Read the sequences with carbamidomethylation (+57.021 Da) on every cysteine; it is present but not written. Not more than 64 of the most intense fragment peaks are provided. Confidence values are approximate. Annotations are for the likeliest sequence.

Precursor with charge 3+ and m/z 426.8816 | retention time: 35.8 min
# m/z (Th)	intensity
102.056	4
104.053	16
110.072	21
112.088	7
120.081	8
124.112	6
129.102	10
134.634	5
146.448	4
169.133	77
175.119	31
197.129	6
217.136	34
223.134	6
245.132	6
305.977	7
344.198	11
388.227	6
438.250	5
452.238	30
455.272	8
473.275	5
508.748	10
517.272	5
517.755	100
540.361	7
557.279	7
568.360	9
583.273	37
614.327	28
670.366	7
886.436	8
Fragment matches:
* 175.119 = y1 +R
* 223.134 = y3²⁺ +NR
* 344.198 = y5²⁺ +LE
* 452.238 = y7²⁺ +SE
* 517.755 = y8²⁺ +M
* 583.273 = y9²⁺ +M
* 245.132 = b2 +LM
* 557.279 = y4-NH3
* 670.366 = y5-NH3
* 886.436 = y7-NH3
* 508.748 = y8-H2O²⁺
* 217.136 = a2
* 102.056 = immonium E
* 104.053 = immonium M
* 112.088 = immonium R-NH3
Sequence: LMMSELENRR
P(correct): 99%
Modifications: none
Elemental formula: C51H91N17O17S2
Mass error: +0.7 ppm
Explained intensity: 59%
From protein: Adenylate kinase 4, mitochondrial (AK4, P27144)

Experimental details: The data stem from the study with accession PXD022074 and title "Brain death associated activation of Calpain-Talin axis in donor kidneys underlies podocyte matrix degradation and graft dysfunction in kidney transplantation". Species sampled: Homo sapiens. Experimental condition: run type: fraction series; material: kidney cortex biopsy, pooled; fraction: gel slice 23. Digestion: trypsin. Acquisition instrument: Q Exactive HF.